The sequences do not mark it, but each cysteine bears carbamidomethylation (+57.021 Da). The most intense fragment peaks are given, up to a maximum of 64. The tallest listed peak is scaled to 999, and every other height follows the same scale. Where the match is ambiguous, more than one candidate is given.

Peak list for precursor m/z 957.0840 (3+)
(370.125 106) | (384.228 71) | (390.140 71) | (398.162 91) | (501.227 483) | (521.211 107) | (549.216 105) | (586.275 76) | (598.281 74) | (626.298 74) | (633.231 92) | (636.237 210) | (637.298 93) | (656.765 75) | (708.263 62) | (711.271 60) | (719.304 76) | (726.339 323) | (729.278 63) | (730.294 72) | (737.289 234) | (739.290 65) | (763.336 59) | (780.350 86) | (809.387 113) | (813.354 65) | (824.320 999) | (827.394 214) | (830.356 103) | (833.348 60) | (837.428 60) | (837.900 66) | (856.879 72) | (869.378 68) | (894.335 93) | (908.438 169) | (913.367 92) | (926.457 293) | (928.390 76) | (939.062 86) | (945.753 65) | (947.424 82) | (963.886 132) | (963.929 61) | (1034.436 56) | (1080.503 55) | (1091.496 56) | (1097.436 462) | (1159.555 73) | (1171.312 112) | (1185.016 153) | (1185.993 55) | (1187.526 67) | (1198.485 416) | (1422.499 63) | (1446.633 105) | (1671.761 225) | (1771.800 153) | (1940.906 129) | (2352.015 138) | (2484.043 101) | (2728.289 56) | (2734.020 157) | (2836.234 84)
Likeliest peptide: ASLNDPQTVTCQENLTWSSTN(deam)GCER (secure)
Mods: deamidation on N21; Precursor error: +0.4 ppm; Precursor neutral mass: 2868.230 Da
Peak identities: y7+ at 824.32, b5+ at 501.23, y9+ at 1097.44, y10+ at 1198.49, b7+ at 726.34, b9+ at 926.46, y6+ at 737.29, b15+ at 1671.76, b8+ at 827.39, y5+ at 636.24, b9-H2O+ at 908.44, y20++ at 1185.02, y20-NH3+ at 2352.02, y16-NH3++ at 963.89, b17-H2O+ at 1940.91, b8-H2O+ at 809.39, y4+ at 521.21, y9++ at 549.22, y21+ at 2484.04, y8-NH3+ at 894.34, y15-NH3++ at 913.37, b6+ at 598.28, internal TCQ at 390.14, b11+ at 1187.53, y14-NH3++ at 833.35

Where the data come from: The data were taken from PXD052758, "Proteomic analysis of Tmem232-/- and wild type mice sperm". Sampled organism(s): Mus musculus. Experimental condition: material: sperm from caudal epididymis; time: 8 weeks old; multiplexed genotypes: Tmem232 knockout and wild type. Proteins were cut into peptides with trypsin. For these measurements the instrument was timsTOF Pro. The software merged each recognised isotope cluster into one peak at charge 1.